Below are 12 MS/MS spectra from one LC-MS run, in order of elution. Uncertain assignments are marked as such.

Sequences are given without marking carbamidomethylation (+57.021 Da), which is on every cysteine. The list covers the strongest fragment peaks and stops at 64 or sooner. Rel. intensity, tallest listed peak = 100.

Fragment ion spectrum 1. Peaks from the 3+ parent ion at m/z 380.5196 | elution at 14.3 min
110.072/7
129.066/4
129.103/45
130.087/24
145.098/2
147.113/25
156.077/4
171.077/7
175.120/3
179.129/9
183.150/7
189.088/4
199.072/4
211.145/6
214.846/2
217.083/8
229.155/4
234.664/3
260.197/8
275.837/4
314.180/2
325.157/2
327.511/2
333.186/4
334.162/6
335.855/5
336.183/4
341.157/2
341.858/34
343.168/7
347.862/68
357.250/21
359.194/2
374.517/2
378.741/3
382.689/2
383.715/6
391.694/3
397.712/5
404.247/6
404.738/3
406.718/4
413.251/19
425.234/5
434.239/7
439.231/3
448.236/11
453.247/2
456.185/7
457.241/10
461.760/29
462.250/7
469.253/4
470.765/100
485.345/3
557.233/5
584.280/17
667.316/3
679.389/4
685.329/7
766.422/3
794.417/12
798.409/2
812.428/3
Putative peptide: TDS[+79.9663]RDKPLK (99%)
From protein: Peptidyl-prolyl cis-trans isomerase B (PPIB, P23284)
Protein's organism: Homo sapiens
Identified fragments: 129.103 -> y1-H2O, 130.087 -> y1-NH3, 147.113 -> y1, 179.129 -> y3²⁺, 183.150 -> int PL-CO, 189.088 -> a2, 199.072 -> b2-H2O, 211.145 -> int PL, 217.083 -> b2, 234.664 -> y4-NH3²⁺, 260.197 -> y2, 343.168 -> b6-H3PO4²⁺, 347.862 -> precursor-H3PO4³⁺, 357.250 -> y3, 374.517 -> precursor-H2O³⁺, 378.741 -> y6²⁺, 391.694 -> b7-H3PO4²⁺, 413.251 -> y7-H3PO4²⁺, 448.236 -> b8-H3PO4²⁺, 470.765 -> y8-H3PO4²⁺, 485.345 -> y4, 557.233 -> b5-H3PO4, 685.329 -> b6-H3PO4

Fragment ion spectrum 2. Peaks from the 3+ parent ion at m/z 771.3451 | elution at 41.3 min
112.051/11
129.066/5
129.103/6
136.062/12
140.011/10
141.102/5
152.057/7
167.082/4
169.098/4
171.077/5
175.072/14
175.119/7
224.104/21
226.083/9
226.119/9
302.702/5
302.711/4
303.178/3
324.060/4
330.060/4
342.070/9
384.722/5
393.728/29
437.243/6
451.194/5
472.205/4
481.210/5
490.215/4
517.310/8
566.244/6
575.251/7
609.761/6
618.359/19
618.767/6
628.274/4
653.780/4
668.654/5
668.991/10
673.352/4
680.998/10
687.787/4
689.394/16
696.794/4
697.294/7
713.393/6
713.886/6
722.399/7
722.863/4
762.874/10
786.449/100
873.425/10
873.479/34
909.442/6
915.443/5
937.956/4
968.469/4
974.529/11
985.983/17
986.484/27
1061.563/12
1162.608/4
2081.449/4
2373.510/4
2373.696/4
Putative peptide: SSS[+79.9663]PGAGGGHSTSTSTSPATTLQR (95%)
From protein: IQ motif and SEC7 domain-containing protein 2 (IQSEC2, Q5JU85)
Protein's organism: Homo sapiens
Identified fragments: 129.066 -> int GA, 141.102 -> int PA-CO, 169.098 -> int PA, 175.072 -> b2, 175.119 -> y1, 226.119 -> int PGA, 303.178 -> y2, 324.060 -> b3-H2O, 342.070 -> b3, 384.722 -> y7-H2O²⁺, 393.728 -> y7²⁺, 437.243 -> y8²⁺, 517.310 -> y4, 618.359 -> y5, 689.394 -> y6, 786.449 -> y7, 873.425 -> y18²⁺, 873.479 -> y8, 974.529 -> y9, 985.983 -> y21²⁺, 986.484 -> y21²⁺ iso1, 1061.563 -> y10, 1162.608 -> y11

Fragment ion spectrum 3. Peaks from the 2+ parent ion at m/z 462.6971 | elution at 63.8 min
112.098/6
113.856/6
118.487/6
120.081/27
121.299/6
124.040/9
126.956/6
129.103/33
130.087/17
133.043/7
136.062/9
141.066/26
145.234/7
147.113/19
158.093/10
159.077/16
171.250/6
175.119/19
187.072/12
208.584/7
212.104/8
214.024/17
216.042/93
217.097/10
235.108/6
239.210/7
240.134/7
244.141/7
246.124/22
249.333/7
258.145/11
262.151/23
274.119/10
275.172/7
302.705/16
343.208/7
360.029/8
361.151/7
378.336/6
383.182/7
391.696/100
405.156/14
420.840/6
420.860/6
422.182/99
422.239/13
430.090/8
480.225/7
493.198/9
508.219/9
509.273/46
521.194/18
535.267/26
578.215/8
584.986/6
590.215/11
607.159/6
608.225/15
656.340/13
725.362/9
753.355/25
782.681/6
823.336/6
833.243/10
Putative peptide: TS[+79.9663]FSFQK (85%); alternatively T[+79.9663]SFSFQK (10%)
Positional isomers that this scan does not fully resolve.
From protein: Target of rapamycin complex 2 subunit MAPKAP1 (MAPKAP1, Q9BPZ7)
Protein's organism: Homo sapiens
Identified fragments, assuming the first: 120.081 -> imm. F, 129.103 -> y1-H2O, 130.087 -> y1-NH3, 147.113 -> y1, 258.145 -> y2-NH3, 275.172 -> y2, 422.239 -> y3, 509.273 -> y4, 656.340 -> y5, 725.362 -> y6-H3PO4, 823.336 -> y6

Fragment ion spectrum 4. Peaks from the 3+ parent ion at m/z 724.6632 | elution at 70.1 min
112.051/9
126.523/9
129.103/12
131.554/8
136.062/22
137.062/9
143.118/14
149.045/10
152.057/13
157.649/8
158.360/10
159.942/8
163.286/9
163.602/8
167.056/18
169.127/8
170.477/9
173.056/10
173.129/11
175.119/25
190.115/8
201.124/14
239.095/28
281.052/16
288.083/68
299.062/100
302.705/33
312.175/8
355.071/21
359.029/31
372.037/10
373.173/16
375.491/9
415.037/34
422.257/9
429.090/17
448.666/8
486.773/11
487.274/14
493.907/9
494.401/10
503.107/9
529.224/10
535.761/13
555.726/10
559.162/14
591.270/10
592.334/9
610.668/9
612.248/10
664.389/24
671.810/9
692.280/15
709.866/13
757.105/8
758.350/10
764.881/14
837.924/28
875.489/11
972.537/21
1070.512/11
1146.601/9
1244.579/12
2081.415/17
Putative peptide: GDDLGAQDGVSSPAAS[+79.9663]PGHVVR (90%)
From protein: Cerebellar degeneration-related protein 2-like (CDR2L, Q86X02)
Protein's organism: Homo sapiens
Identified fragments: 173.056 -> b2, 175.119 -> y1, 288.083 -> b3, 486.773 -> y10-H3PO4²⁺, 529.224 -> b6, 535.761 -> y10²⁺, 664.389 -> y6, 758.350 -> y15²⁺, 875.489 -> y9-H3PO4, 972.537 -> y10-H3PO4, 1070.512 -> y10, 1146.601 -> y12-H3PO4, 1244.579 -> y12

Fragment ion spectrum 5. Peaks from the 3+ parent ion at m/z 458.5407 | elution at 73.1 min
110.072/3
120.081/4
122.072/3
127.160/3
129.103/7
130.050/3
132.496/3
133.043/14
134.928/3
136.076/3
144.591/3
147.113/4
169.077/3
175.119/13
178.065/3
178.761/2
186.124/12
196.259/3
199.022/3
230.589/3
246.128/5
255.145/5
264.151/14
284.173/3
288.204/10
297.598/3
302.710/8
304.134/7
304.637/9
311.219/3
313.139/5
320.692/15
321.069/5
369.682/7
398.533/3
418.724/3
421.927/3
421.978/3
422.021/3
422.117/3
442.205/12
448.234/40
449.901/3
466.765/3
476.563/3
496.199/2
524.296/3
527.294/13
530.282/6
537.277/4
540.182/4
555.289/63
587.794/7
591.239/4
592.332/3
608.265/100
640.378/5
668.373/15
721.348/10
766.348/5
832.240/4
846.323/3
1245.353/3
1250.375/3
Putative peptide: TDRS[+79.9663]ILCCLR (99%)
From protein: Prostaglandin E synthase 3 (PTGES3, Q15185)
Protein's organism: Homo sapiens
Identified fragments: 133.043 -> imm. C(cam), 175.119 -> y1, 288.204 -> y2, 304.637 -> y4²⁺, 321.069 -> int CC, 442.205 -> b4-H3PO4, 448.234 -> y3, 530.282 -> y8-H3PO4²⁺, 540.182 -> b4, 555.289 -> b5-H3PO4, 587.794 -> y9-H3PO4²⁺, 591.239 -> y4-NH3, 608.265 -> y4, 668.373 -> b6-H3PO4, 721.348 -> y5, 766.348 -> b6

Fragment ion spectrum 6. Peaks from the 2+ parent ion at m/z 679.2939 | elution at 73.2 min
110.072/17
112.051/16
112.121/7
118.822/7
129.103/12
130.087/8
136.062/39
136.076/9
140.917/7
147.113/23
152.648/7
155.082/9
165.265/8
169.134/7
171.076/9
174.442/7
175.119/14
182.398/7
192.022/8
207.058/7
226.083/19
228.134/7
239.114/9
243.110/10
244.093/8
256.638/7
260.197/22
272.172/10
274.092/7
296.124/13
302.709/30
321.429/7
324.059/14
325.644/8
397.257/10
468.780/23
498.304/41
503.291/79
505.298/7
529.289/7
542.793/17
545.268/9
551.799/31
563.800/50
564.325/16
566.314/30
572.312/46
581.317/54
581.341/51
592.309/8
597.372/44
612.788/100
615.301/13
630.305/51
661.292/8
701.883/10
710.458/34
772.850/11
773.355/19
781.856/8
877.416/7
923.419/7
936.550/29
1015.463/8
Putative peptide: SS[+79.9663]S[+79.9663]PELVTHLK (55%); alternatively S[+79.9663]SS[+79.9663]PELVTHLK (40%)
Positional isomers that this scan does not fully resolve.
From protein: Rho GTPase-activating protein 1 (ARHGAP1, Q07960)
Protein's organism: Homo sapiens
Identified fragments, assuming the first: 110.072 -> imm. H, 129.103 -> y1-H2O, 130.087 -> y1-NH3, 147.113 -> y1, 260.197 -> y2, 324.059 -> b3-H3PO4, 397.257 -> y3, 468.780 -> y8²⁺, 498.304 -> y4, 503.291 -> y9-H3PO4²⁺, 597.372 -> y5, 630.305 -> precursor-H3PO4²⁺, 710.458 -> y6, 936.550 -> y8

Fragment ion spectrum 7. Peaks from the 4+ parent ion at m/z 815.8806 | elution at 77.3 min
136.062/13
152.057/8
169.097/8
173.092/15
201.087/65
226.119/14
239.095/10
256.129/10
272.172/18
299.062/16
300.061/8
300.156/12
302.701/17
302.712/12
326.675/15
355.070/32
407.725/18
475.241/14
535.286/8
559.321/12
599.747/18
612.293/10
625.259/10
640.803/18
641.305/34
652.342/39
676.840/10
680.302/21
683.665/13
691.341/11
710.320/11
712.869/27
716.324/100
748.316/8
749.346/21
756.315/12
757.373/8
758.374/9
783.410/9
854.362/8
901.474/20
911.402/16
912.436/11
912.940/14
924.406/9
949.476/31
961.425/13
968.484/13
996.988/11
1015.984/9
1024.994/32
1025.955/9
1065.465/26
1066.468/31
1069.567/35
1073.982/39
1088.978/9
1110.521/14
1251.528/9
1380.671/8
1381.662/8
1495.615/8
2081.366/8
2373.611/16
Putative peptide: KAS[+79.9663]VVDPSTESSPAPQEGSEQPASPASPLSSR (85%); alternatively something else (15%)
From protein: TBC1 domain family member 9B (TBC1D9B, Q66K14)
Protein's organism: Homo sapiens
Identified fragments: 407.725 -> y8²⁺, 535.286 -> y11²⁺, 559.321 -> y5, 680.302 -> b6, 901.474 -> y9, 912.940 -> y18²⁺, 924.406 -> b18²⁺, 996.988 -> y20²⁺, 1069.567 -> y11

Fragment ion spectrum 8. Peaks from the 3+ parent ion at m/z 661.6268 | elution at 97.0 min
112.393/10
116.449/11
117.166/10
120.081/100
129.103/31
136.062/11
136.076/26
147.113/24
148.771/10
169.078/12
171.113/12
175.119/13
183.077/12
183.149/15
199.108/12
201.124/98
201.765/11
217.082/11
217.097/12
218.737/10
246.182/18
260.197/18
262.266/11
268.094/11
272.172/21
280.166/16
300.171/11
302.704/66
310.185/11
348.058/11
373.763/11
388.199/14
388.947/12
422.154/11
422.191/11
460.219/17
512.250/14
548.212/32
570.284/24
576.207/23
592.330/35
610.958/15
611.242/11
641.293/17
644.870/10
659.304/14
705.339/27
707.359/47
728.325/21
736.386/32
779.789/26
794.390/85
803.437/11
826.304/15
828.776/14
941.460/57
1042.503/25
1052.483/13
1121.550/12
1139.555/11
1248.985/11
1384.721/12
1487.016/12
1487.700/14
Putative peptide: ESS[+79.9663]PLYSPTFSDSTSAVK (95%)
From protein: Microtubule-associated protein 1B (MAP1B, P46821)
Protein's organism: Homo sapiens
Identified fragments: 120.081 -> imm. F, 129.103 -> y1-H2O, 136.076 -> imm. Y, 147.113 -> y1, 217.082 -> b2, 246.182 -> y2, 570.284 -> y11²⁺, 576.207 -> b5-H2O, 592.330 -> y6, 659.304 -> b6-H3PO4, 707.359 -> y7, 794.390 -> y8, 826.304 -> b7-H2O, 941.460 -> y9, 1042.503 -> y10, 1121.550 -> y11-H2O, 1139.555 -> y11

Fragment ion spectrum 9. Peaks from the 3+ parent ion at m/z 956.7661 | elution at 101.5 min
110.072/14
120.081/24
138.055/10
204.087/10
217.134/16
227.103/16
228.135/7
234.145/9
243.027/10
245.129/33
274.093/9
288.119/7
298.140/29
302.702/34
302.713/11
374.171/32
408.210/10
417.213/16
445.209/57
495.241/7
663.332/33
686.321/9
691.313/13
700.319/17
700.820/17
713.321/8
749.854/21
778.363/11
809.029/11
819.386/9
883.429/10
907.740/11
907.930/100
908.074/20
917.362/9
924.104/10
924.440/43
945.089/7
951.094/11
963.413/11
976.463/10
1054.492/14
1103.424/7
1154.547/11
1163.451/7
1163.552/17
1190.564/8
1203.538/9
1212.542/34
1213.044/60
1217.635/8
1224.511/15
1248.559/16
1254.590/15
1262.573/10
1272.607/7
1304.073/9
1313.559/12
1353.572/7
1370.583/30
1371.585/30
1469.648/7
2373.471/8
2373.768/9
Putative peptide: FPEAPSCSVSISHVGPIADSS[+79.9663]PASSSSK (55%); alternatively FPEAPSCSVSISHVGPIADS[+79.9663]SPASSSSK (35%)
Positional isomers that this scan does not fully resolve.
From protein: PHD finger protein 24 (PHF24, Q9UPV7)
Protein's organism: Homo sapiens
Identified fragments, assuming the first: 110.072 -> imm. H, 120.081 -> imm. F, 217.134 -> a2, 227.103 -> int PE, 234.145 -> y2, 245.129 -> b2, 298.140 -> int PEA, 374.171 -> b3, 408.210 -> y4, 417.213 -> a4, 445.209 -> b4, 495.241 -> y5, 663.332 -> y7, 691.313 -> b13-H2O²⁺, 700.319 -> b13²⁺, 700.820 -> b13²⁺ iso1, 749.854 -> b14²⁺, 778.363 -> b15²⁺, 819.386 -> y9-H3PO4, 883.429 -> b17²⁺, 907.740 -> y27³⁺, 908.074 -> y27³⁺ iso1, 917.362 -> y9, 924.104 -> precursor-H3PO4³⁺, 951.094 -> precursor-NH3³⁺, 976.463 -> b19²⁺, 1054.492 -> b21-H3PO4²⁺, 1103.424 -> y11, 1163.552 -> y24-H3PO4²⁺, 1203.538 -> y24-H2O²⁺, 1212.542 -> y24²⁺, 1213.044 -> y24²⁺ iso1, 1262.573 -> b12, 1272.607 -> y14-H3PO4, 1304.073 -> y26-NH3²⁺, 1313.559 -> y13, 1370.583 -> y14, 1371.585 -> y14 iso1, 1469.648 -> y15

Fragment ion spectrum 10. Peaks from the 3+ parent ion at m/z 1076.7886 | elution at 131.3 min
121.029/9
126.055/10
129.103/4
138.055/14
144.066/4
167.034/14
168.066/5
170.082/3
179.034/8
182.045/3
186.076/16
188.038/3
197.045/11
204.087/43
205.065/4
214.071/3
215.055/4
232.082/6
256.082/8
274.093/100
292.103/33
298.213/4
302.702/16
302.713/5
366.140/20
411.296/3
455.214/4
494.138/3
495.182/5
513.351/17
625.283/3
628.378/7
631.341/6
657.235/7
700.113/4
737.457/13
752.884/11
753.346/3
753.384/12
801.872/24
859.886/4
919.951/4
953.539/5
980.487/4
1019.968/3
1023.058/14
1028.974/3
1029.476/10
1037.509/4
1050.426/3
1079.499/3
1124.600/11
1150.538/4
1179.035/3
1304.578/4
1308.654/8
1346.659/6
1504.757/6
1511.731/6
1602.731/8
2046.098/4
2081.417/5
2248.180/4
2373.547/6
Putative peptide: GM[+15.9949]CEQSYWNPLEDPPCQS[+79.9663]PLDDPLRK (90%)
From protein: Tetratricopeptide repeat protein 7B (TTC7B, Q86TV6)
Protein's organism: Homo sapiens
Identified fragments: 129.103 -> y1-H2O, 205.065 -> b2, 494.138 -> b4, 513.351 -> y4, 628.378 -> y5, 752.884 -> y13-H3PO4²⁺, 753.346 -> y12²⁺, 753.384 -> y13-H3PO4²⁺ iso1, 801.872 -> y13²⁺, 953.539 -> y8, 1019.968 -> y17-H2O²⁺, 1028.974 -> y17²⁺, 1179.035 -> y19²⁺, 1504.757 -> y13-H3PO4, 1602.731 -> y13

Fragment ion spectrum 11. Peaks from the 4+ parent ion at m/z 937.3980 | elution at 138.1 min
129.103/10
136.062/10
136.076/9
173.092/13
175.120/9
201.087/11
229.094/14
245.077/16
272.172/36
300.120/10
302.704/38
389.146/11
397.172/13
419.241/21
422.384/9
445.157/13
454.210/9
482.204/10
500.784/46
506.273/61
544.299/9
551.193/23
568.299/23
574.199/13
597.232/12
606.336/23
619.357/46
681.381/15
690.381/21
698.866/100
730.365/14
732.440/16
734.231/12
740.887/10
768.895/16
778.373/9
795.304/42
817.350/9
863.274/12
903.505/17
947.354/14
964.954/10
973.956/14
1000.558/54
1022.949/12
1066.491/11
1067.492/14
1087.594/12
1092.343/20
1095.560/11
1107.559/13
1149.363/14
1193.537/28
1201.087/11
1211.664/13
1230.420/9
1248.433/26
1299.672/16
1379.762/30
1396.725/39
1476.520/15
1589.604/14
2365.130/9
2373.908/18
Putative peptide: AEDEECENDGVGGNLLCSYGT[+79.9663]PPDSPGNLLSFPR (90%); alternatively AEDEECENDGVGGNLLCS[+79.9663]YGTPPDSPGNLLSFPR (10%)
Positional isomers that this scan does not fully resolve.
From protein: Phosphatidylinositol 5-phosphate 4-kinase type-2 beta (PIP4K2B, P78356)
Protein's organism: Homo sapiens
Identified fragments, assuming the first: 136.076 -> imm. Y, 173.092 -> a2, 175.120 -> y1, 201.087 -> b2, 229.094 -> int GGN, 245.077 -> int ED, 272.172 -> y2, 300.120 -> int PDS, 397.172 -> int PPDS, 419.241 -> y3, 445.157 -> b4, 500.784 -> y9²⁺, 506.273 -> y4, 544.299 -> y10²⁺, 574.199 -> b5, 619.357 -> y5, 698.866 -> y13²⁺, 732.440 -> y6, 734.231 -> b6, 768.895 -> y15-H3PO4²⁺, 863.274 -> b7, 903.505 -> y8, 973.956 -> y18-H3PO4²⁺, 1000.558 -> y9, 1022.949 -> y18²⁺, 1087.594 -> y10, 1092.343 -> b9, 1149.363 -> b10, 1201.087 -> y23-H3PO4²⁺, 1230.420 -> b11-H2O, 1248.433 -> b11, 1299.672 -> y12, 1396.725 -> y13, 1476.520 -> b14, 1589.604 -> b15

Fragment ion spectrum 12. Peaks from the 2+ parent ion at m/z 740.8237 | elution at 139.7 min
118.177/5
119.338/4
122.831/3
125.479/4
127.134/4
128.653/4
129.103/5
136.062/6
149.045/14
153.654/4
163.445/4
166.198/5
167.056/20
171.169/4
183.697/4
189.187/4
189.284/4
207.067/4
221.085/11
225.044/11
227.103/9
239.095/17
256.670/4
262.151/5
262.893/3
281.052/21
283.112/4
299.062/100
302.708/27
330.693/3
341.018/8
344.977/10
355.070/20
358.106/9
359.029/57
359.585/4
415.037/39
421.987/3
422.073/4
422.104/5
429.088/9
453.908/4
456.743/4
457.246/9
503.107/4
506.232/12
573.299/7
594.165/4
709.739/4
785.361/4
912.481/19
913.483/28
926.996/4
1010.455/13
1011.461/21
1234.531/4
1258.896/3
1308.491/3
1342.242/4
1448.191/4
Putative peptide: [-17.0265]-QDMLPEIES[+79.9663]LSR (85%); alternatively something else (15%)
From protein: Cadherin-20 (CDH20, Q9HBT6)
Protein's organism: Homo sapiens
Identified fragments: 262.151 -> y2, 358.106 -> b3, 456.743 -> y8-H3PO4²⁺, 573.299 -> y5-H3PO4, 912.481 -> y8-H3PO4, 1010.455 -> y8

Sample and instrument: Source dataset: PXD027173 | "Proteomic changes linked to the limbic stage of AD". Species sampled: Homo sapiens. Sample details: material: brain tissue, hippocampal formation; clinical group: Alzheimer's disease (Braak stage III-IV); extract: Fe(III)-IMAC phosphopeptide enrichment. The peptides come from proteins digested with trypsin. Setup: Q Exactive HF, HCD.